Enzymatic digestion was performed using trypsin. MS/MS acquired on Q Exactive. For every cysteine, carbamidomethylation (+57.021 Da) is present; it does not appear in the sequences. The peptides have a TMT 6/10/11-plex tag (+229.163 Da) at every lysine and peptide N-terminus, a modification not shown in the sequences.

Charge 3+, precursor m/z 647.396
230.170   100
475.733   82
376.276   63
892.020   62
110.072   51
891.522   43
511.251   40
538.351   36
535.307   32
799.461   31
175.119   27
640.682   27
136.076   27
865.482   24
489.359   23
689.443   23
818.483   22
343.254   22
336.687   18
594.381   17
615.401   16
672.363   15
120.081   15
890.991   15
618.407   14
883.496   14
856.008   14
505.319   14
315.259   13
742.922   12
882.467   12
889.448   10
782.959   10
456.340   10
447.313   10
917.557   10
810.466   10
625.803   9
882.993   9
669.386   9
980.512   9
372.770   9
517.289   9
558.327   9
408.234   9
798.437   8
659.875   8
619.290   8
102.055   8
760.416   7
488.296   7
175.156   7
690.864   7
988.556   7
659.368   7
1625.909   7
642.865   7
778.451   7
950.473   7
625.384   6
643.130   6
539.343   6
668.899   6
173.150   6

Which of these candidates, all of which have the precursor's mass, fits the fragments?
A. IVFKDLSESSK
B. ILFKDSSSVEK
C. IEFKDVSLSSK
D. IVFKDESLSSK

Choose B, ILFKDSSSVEK.

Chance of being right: 0.99
Fragment assignments: y1 +K = 376.276, y2 +E = 505.319, y5 +SSV = 778.451, y6 +S = 865.482, y7 +D = 980.512, y8(2+) +K = 669.386, y9(2+) +F = 742.922, y10(2+) +L = 799.461, b1 +I = 343.254, b2 +L = 456.340, b5(2+) +FKD = 538.351, b7(2+) +SS = 625.384, b8(2+) +S = 668.899, b10(2+) +VE = 782.959, y2-17 = 488.296, a1 = 315.259, imm(E) = 102.055, imm(F) = 120.081, tag ion = 230.170